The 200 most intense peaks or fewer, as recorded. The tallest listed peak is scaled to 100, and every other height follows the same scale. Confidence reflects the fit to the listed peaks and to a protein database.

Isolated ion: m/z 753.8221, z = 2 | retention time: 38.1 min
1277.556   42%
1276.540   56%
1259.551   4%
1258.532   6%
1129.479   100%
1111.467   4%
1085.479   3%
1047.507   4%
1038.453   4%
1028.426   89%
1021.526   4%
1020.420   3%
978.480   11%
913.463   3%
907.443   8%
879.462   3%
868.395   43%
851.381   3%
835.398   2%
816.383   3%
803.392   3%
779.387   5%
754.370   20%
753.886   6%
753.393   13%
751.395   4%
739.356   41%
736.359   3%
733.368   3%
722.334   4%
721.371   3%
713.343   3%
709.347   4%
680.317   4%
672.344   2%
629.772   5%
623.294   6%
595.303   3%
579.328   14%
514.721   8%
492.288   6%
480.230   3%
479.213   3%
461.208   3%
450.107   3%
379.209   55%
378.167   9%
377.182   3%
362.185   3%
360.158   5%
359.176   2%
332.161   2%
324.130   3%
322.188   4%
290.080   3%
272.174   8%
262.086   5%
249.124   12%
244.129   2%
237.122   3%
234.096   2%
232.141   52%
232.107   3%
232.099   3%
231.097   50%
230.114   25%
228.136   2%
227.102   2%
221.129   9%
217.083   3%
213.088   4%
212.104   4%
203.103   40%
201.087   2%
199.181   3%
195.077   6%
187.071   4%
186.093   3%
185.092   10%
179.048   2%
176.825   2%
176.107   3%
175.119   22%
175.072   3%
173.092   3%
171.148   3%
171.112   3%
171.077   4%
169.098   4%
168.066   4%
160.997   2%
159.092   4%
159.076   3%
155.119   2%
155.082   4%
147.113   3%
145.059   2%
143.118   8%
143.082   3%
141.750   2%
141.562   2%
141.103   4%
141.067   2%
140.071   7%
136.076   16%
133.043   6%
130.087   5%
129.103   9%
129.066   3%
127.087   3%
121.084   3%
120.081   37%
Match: TQ[+0.9840]FTC[+57.0215]EC[+57.0215]SIGFR
Match confidence: 98%
Matched intensity: 61%
Bonds covered: 10 of 11
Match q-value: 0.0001
Source protein: Nidogen-1 (NID1, P14543)
Position in protein: 691-702
Neutral mass: 1505.630 Da
Marked peaks: 120.081: immonium F | 121.084: immonium F isotope | 133.043: immonium C(cam) | 143.118: int(IG-28) | 171.112: int(IG) | 175.119: y1 | 203.103: a2 | 213.088: b2-18 | 221.129: int(FT-28) | 231.097: b2 | 232.099: b2 isotope | 249.124: int(FT) | 262.086: int(TC[+57.0215]) | 290.080: int(C[+57.0215]E) | 322.188: y2 | 360.158: b3-18 | 362.185: y3-17 | 378.167: b3 | 379.209: y3 | 461.208: b4-18 | 479.213: b4 | 492.288: y4 | 514.721: y8(2+) | 579.328: y5 | 629.772: y10-18(2+) | 722.334: y6-17 | 739.356: y6 | 851.381: y7-17 | 868.395: y7 | 1028.426: y8 | 1111.467: y9-18 | 1129.479: y9 | 1258.532: y10-18 | 1276.540: y10

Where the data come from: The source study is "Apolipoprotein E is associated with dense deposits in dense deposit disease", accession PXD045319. Organism(s): Homo sapiens. Sample conditions: material: laser-microdissected glomeruli (FFPE kidney biopsy). Protease used: trypsin.